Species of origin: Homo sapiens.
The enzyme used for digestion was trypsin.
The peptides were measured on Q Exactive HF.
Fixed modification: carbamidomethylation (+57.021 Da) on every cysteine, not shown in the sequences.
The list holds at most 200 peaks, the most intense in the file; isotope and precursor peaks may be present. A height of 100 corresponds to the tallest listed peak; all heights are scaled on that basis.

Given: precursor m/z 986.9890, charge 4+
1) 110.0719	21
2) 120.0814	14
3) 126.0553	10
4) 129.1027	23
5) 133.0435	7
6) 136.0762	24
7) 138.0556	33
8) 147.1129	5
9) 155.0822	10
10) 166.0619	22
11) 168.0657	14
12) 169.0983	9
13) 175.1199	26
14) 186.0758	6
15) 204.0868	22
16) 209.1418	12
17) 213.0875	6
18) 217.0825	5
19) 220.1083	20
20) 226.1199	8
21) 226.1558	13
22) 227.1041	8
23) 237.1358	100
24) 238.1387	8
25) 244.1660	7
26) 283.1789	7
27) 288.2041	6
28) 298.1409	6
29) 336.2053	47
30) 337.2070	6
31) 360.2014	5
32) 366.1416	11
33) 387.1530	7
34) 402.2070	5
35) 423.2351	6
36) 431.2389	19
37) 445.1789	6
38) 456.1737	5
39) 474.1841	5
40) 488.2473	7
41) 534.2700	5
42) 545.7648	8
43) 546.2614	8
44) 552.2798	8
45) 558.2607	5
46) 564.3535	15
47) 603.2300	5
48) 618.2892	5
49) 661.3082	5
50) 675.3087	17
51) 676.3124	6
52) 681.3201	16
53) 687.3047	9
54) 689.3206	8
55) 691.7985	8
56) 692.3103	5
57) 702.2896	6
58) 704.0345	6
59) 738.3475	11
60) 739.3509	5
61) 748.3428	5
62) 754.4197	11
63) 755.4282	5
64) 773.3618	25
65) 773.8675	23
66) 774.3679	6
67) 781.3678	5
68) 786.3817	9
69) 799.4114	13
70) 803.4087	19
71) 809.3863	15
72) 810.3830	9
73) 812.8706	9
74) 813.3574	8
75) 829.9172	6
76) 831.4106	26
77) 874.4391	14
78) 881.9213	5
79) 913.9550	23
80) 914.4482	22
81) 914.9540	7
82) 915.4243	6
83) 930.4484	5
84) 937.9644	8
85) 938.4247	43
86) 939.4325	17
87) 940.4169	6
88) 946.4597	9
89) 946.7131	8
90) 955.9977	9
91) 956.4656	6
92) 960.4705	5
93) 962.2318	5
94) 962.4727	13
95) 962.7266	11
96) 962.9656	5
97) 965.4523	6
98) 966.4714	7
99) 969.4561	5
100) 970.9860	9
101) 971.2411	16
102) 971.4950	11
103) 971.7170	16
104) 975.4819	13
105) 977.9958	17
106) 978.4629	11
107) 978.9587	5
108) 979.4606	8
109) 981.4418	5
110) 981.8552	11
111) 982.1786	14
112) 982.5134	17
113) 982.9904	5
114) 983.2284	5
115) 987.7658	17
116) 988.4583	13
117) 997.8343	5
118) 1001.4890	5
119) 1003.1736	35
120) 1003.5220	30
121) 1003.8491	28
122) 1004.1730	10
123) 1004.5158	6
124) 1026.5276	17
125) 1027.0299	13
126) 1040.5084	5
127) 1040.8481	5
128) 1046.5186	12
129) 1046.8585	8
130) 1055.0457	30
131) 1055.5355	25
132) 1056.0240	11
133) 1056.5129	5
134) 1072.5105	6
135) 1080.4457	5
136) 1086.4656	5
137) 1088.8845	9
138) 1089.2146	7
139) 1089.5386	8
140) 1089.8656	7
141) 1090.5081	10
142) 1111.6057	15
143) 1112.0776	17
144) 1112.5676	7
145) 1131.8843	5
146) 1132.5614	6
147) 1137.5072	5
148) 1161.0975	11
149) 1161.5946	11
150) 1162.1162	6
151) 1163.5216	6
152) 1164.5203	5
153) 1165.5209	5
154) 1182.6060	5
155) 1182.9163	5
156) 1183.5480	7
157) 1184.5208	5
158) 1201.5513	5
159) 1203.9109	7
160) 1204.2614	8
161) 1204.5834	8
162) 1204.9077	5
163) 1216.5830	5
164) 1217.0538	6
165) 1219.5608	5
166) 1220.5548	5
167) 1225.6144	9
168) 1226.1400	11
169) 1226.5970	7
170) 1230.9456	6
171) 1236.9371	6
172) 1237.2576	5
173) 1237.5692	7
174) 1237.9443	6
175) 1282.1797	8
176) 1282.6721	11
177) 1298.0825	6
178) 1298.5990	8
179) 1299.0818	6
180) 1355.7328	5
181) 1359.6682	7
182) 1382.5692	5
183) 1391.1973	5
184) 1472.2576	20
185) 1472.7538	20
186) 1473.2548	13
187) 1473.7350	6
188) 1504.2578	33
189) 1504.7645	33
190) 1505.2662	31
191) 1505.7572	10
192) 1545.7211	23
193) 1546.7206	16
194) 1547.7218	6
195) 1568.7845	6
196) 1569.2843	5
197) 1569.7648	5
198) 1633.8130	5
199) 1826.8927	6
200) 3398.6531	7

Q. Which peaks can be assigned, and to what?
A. 110.0719 H immonium, 155.0822 internal GP, 169.0983 internal PA, 175.1199 y1, 209.1418 a2, 217.0825 internal SE, 226.1199 internal PAG, 226.1558 internal PK, 227.1041 internal EP, 237.1358 b2, 238.1387 b2 M+1, 283.1789 internal GPK, 298.1409 internal AEP, 336.2053 b3, 337.2070 b3 M+1, 360.2014 y3, 387.1530 internal EEGA, 402.2070 y7^2, 423.2351 b4, 431.2389 y4, 445.1789 internal PEAM(ox), 488.2473 y9^2, 534.2700 b5-18, 545.7648 y10^2, 546.2614 y5, 552.2798 b5, 558.2607 internal PEAM(ox)L, 618.2892 b12^2, 675.3087 y6, 676.3124 y6 M+1, 681.3201 b6, 687.3047 internal PEAM(ox)LE, 689.3206 y13^2, 691.7985 b13^2, 738.3475 b7, 739.3509 b7 M+1, 748.3428 b14^2, 773.3618 y15^2, 773.8675 y15^2 M+1, 774.3679 y15^2 M+2, 786.3817 y7-17, 803.4087 y7, 809.3863 b8, 810.3830 b8 M+1, 812.8706 b15^2, 829.9172 y16^2, 874.4391 y8, 913.9550 y18^2, 938.4247 b9, 939.4325 b9 M+1, 970.9860 precursor-64^4, 971.2411 precursor-64^4 M+1, 971.4950 precursor-64^4 M+2, 975.4819 y9, 977.9958 y19^2, 1003.1736 y29^3, 1026.5276 y20^2, 1027.0299 y20^2 M+1, 1046.5186 y21-17^2, 1055.0457 y21^2, 1072.5105 y10-18, 1088.8845 y32^3, 1089.2146 y32^3 M+1, 1090.5081 y10, 1131.8843 y33^3, 1161.0975 y23^2, 1161.5946 y23^2 M+1, 1201.5513 y11-18, 1203.9109 y35^3, 1219.5608 y11, 1220.5548 y11 M+1, 1225.6144 y24^2, 1236.9371 y36^3, 1282.1797 y25^2, 1282.6721 y25^2 M+1, 1382.5692 b13, 1391.1973 y27^2, 1472.2576 y29-64^2, 1472.7538 y29-64^2 M+1, 1473.2548 y29-64^2 M+2, 1504.2578 y29^2, 1504.7645 y29^2 M+1, 1505.2662 y29^2 M+2, 1505.7572 y29^2 M+3, 1545.7211 y15, 1546.7206 y15 M+1, 1547.7218 y15 M+2, 1568.7845 y30^2, 1569.2843 y30^2 M+1, 1826.8927 y18

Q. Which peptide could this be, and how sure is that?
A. VHVSEEGAEPEAM(ox)LEVLGPKPALPAGTEDTAKEDAANR (confidence 0.99)

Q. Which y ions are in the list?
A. y1, y3, y4, y5, y6, y7, y8, y9, y10, y11, y13, y15, y16, y18, y19, y20, y21, y23, y24, y25, y27, y29, y30, y32, y33, y35 and y36.